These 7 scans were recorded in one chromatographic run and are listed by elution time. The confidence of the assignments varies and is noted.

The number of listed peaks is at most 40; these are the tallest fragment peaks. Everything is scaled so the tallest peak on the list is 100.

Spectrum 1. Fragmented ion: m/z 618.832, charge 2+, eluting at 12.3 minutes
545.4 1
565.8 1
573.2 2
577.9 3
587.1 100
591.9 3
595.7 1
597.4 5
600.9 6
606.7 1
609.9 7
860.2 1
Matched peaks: 609.9 = precursor-H2O++
Sequence: (tmt)-M(ox)LASQASAGR - about even
Neutral mass: 1235.649 Da

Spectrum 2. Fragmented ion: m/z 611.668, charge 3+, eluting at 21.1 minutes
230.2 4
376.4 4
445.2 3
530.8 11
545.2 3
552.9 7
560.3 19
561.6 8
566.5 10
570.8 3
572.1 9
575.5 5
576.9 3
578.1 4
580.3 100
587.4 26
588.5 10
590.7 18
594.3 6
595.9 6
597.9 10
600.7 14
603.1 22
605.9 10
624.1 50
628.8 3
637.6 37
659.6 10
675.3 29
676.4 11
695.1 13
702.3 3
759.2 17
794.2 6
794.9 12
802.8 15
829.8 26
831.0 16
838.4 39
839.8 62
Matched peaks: 587.4 = y(6), 702.3 = y(7) +D, 530.8 = y(8)++ +K(tmt), 580.3 = y(9)++ +V, 637.6 = y(10)++ +D, 560.3 = b(3) +(tmt)-SQD, 675.3 = b(4) +D, 566.5 = b(6)++ +VK(tmt), 624.1 = b(7)++ +D, 659.6 = b(8)++ +A, 794.9 = b(11)++ +AQA, 829.8 = b(12)++ +A, 570.8 = y(9)-H2O++, 695.1 = y(11)++ or b(9)++, 759.2 = y(12)++ or b(10)++, 605.9 = precursor-H2O+++, 588.5 = y(6) isotope, 676.4 = b(4) isotope
Sequence: (tmt)-SQDDVK(tmt)DAAQAAR - almost certain
Species: Homo sapiens
Neutral mass: 1831.982 Da

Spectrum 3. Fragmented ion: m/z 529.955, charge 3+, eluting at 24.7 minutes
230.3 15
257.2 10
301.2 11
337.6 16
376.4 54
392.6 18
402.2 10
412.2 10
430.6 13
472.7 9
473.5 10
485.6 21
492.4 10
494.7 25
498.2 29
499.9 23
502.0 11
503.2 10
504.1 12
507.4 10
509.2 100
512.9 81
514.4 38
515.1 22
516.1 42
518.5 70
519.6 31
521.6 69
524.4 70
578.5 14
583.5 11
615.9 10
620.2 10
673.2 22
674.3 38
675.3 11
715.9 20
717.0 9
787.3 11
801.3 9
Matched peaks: 376.4 = y(1) +K(tmt), 257.2 = y(2)++ +H, 673.2 = y(3) +C(cam), 801.3 = y(4) +Q, 514.4 = b(4), 674.3 = b(5) +C(cam), 787.3 = b(6) +I, 675.3 = b(5) isotope
Sequence: (tmt)-GVGAC(cam)IQC(cam)HK(tmt) - almost certain
Species: Homo sapiens
Neutral mass: 1586.843 Da

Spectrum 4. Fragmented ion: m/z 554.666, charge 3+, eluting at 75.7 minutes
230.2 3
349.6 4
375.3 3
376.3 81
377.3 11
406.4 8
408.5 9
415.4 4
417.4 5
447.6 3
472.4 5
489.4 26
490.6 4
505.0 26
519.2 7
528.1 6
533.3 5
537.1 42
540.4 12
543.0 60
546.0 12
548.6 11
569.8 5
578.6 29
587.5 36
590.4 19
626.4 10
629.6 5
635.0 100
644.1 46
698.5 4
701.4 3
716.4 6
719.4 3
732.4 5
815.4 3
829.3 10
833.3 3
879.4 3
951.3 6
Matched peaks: 376.3 = y(1) +K(tmt), 489.4 = y(2) +I, 590.4 = y(3) +T, 719.4 = y(4) +E, 417.4 = y(5)++ +N, 716.4 = b(5), 829.3 = b(6) +L, 415.4 = b(6)++, 537.1 = b(8)++ +NE, 587.5 = b(9)++ +T, 644.1 = b(10)++ +I, 701.4 = y(4)-H2O, 406.4 = b(6)-H2O++, 635.0 = b(10)-H2O++, 548.6 = precursor-H2O+++, 377.3 = y(1) isotope, 490.6 = y(2) isotope
Sequence: (tmt)-AQLSSLNETIK(tmt) - almost certain
Species: Homo sapiens
Neutral mass: 1660.976 Da

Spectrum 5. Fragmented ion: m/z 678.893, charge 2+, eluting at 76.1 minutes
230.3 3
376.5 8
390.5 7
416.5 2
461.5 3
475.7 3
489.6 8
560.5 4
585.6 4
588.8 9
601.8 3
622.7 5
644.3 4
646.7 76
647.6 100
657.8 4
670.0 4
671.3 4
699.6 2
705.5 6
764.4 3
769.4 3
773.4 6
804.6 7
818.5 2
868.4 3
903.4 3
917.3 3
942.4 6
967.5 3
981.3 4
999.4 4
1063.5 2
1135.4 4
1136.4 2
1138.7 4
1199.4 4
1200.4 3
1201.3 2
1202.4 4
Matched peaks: 376.5 = y(1) +K(tmt), 475.7 = y(2) +V, 622.7 = y(3) +F, 390.5 = b(1) +(tmt)-C(cam), 489.6 = b(2) +V, 588.8 = b(3) +V, 461.5 = a(2)
Sequence: (tmt)-C(cam)VVM(ox)FVK(tmt) - highly likely
Species: Homo sapiens
Neutral mass: 1355.771 Da

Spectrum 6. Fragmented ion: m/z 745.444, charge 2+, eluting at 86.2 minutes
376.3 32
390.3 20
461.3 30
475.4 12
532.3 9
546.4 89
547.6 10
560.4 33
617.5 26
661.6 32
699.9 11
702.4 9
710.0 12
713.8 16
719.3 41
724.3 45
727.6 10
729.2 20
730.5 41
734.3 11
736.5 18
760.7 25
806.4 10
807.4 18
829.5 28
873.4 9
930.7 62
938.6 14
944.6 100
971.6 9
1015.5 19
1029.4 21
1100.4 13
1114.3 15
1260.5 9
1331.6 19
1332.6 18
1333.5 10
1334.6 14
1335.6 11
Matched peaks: 376.3 = y(1) +K(tmt), 475.4 = y(2) +V, 546.4 = y(3) +A, 661.6 = y(4) +D, 760.7 = y(5) +V, 930.7 = y(7) +GL, 390.3 = b(1) +(tmt)-C(cam), 461.3 = b(2) +A, 560.4 = b(3) +V, 617.5 = b(4) +G, 730.5 = b(5) +L, 829.5 = b(6) +V, 944.6 = b(7) +D, 1015.5 = b(8) +A, 532.3 = a(3), 736.5 = precursor-H2O++, 547.6 = y(3) isotope
Sequence: (tmt)-C(cam)AVGLVDAVK(tmt) - almost certain
Species: Homo sapiens
Neutral mass: 1488.873 Da

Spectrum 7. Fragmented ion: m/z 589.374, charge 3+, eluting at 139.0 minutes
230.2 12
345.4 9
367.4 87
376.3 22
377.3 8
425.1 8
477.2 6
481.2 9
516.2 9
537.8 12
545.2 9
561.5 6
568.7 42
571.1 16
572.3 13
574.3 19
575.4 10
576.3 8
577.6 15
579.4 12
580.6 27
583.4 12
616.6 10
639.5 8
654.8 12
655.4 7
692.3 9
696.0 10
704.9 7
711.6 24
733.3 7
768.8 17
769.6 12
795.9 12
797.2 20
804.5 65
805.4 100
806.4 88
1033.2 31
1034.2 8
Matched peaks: 376.3 = y(1) +K(tmt), 733.3 = y(2) +K(tmt), 367.4 = y(2)++, 425.1 = y(3)++ +D, 481.2 = y(4)++ +L, 537.8 = y(5)++ +L, 654.8 = y(7)++ +SF, 711.6 = y(8)++ +L, 545.2 = b(3) +(tmt)-DLS, 692.3 = b(4) +F, 805.4 = b(5) +L, 1033.2 = b(7) +LD, 696.0 = b(8)++ +K(tmt), 583.4 = precursor-H2O+++, 377.3 = y(1) isotope, 1034.2 = b(7) isotope
Sequence: (tmt)-DLSFLLDK(tmt)K(tmt) - almost certain
Species: Homo sapiens
Neutral mass: 1765.100 Da

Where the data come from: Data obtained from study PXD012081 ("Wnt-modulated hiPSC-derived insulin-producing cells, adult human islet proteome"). Taxonomy: Homo sapiens. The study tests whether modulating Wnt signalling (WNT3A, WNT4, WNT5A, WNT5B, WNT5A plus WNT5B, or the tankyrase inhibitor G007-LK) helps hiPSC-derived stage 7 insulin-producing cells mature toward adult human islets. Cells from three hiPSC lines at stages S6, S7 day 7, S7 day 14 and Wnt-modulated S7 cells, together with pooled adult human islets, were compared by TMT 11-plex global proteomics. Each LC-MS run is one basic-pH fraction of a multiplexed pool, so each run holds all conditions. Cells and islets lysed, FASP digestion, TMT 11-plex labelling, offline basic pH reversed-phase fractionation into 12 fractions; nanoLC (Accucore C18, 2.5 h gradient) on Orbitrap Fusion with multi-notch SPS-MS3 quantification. Conditions of this sample: run type: fraction series; material: hiPSC-derived pancreatic endocrine cells and adult pancreatic islets (mixed in TMT pool); extract: basic pH reversed-phase peptide fraction. The protease here was trypsin. The peptide ions were fragmented by CID; the mass spectrometer was Orbitrap Fusion. Fragment tolerance: 0.5 m/z.